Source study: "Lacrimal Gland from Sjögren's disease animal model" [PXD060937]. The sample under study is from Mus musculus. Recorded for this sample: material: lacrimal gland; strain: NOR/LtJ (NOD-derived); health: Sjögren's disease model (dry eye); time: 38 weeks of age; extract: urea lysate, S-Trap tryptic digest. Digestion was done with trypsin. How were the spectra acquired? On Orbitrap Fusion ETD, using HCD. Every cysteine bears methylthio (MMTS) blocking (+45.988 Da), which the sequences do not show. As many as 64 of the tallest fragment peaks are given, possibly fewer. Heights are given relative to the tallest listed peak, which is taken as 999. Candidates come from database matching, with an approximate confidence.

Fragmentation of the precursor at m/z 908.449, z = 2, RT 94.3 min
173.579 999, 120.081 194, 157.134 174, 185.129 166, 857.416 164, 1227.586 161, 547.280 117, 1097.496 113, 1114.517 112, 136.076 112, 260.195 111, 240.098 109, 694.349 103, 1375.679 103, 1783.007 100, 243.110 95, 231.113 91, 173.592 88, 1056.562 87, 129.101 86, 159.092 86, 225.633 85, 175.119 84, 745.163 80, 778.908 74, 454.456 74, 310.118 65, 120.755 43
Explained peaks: [(120.081, "immonium F"), (136.076, "immonium Y"), (157.134, "a2"), (185.129, "b2"), (260.195, "y2"), (547.280, "y5"), (694.349, "y6"), (857.416, "y7"), (1097.496, "y9-NH3"), (1114.517, "y9"), (1227.586, "y10")]
Suggested sequence: ALEQFLQEYFDGN[+0.9840]LK
Conf.: fairly confident, 85%
Not ruled out: other - doubtful, 15%
Chemical formula: C84H122N18O27 | Monoisotopic mass: 1814.8727 Da | Explained intensity: 39% | Backbone bonds with an ion: 7 of 14 | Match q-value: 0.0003 | Protein match: Protein disulfide-isomerase A3 (Pdia3, P27773) | Residues: 348-362 | Taxon: Mus musculus | Neutral mass: 1814.883 Da | Order taken from the database: A1-L2, E3-F5, Q7-E8, D11-N13, L14-K15